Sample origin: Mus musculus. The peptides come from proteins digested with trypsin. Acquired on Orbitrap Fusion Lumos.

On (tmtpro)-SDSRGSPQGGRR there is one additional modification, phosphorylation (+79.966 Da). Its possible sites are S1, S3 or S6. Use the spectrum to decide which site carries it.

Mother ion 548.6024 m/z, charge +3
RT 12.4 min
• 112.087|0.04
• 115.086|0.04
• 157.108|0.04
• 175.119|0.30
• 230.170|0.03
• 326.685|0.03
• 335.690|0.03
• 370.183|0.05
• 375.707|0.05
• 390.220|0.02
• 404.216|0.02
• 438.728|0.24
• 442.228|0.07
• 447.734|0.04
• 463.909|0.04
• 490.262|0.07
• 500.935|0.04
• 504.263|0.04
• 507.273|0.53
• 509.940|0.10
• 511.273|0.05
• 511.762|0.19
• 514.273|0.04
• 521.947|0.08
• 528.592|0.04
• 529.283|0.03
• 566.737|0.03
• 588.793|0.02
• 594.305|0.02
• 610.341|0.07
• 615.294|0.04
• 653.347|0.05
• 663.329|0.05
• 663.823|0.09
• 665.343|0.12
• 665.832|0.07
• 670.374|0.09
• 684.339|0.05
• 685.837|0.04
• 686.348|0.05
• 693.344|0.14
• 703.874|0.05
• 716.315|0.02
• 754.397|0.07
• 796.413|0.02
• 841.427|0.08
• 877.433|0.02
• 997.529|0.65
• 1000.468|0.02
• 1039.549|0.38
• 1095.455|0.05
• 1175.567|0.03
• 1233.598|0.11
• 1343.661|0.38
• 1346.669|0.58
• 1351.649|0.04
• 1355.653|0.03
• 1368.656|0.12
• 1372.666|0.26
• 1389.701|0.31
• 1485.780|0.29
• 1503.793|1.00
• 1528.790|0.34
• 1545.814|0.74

Site = S6; peptide = (tmtpro)-SDSRGS(ph)PQGGRR. The fragment evidence, b4++ at 375.707, b5++ at 404.216 and b3 at 594.305, agrees with S6 but not with S3. Placement on S6 fits b4++ at 375.707, b5++ at 404.216 and b2 at 507.273; placement on S1 does not.

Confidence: very high
Matched peaks: 112.087 Imm-R-NH3, 157.108 y1-H2O, 175.119 y1, 335.690 y6++, 375.707 b4++, 404.216 b5++, 438.728 b6-H3PO4++, 507.273 b2, 594.305 b3, 653.347 y6-NH3, 670.374 y6, 686.348 b11-H3PO4++, 796.413 y8-H3PO4, 1039.549 y10-H3PO4